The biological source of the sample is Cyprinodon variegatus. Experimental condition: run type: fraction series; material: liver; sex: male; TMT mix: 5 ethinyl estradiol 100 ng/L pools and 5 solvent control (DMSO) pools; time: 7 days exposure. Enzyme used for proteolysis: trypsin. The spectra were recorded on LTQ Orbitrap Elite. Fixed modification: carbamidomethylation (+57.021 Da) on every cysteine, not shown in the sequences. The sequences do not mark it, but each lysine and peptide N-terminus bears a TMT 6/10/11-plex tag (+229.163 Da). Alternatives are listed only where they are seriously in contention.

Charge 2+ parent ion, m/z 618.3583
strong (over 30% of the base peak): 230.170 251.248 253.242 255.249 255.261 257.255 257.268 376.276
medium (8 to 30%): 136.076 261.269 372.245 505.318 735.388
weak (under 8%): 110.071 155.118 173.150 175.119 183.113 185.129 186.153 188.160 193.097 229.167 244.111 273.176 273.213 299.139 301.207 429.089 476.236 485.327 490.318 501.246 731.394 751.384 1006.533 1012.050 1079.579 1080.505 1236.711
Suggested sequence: AALMDEK
Probability: 90%
Theoretical neutral mass: 1234.6997 Da
Matched intensity: 25%
Source protein: Myosin heavy chain 10 (A0A3Q2E8X8)
Protein positions: 1725-1731
Residues the ladder does not order: M4-D5
Fragment assignments:
ion	m/z
whole tag	230.170
a1	273.213
b1	301.207
b2	372.245
y1	376.276
b3	485.327
y2	505.318
b5	731.394
y4	751.384